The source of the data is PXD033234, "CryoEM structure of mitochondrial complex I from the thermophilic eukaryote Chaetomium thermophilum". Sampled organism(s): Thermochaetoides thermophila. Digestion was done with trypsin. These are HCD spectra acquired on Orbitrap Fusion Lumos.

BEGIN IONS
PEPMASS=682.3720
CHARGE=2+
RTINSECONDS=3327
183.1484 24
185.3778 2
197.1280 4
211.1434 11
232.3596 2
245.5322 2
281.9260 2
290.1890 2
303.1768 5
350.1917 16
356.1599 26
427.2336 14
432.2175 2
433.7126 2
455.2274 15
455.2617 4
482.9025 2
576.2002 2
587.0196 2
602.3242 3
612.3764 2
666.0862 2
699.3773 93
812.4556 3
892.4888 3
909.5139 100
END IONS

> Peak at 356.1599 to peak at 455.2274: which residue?
The step is 99.0675; valine (V) has residue mass 99.0684 and matches it.

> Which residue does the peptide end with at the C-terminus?
R, that is, arginine.

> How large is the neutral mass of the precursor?
1362.729 Da [(m/z − 1.00728) × 2].

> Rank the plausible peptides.
[Gln->pyro-Glu]-QFPVPLPGLEQR
Chance of being right: 99%

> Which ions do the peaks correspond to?
303.1768 [y2 +QR], 432.2175 [y3 +E], 602.3242 [y5 +GL], 699.3773 [y6 +P], 350.1917 [y6(2+)], 812.4556 [y7 +L], 909.5139 [y8 +P], 455.2617 [y8(2+)], 356.1599 [b3 +[Gln->pyro-Glu]-QFP], 455.2274 [b4 +V], 892.4888 [y8-NH3], 427.2336 [a4], 183.1484 [internal PL-CO], 197.1280 [internal PV], 211.1434 [internal PL]

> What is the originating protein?
Membrane-spanning ATPase-like protein (CTHT_0034230, G0S654, Chaetomium thermophilum), residues 279 to 290.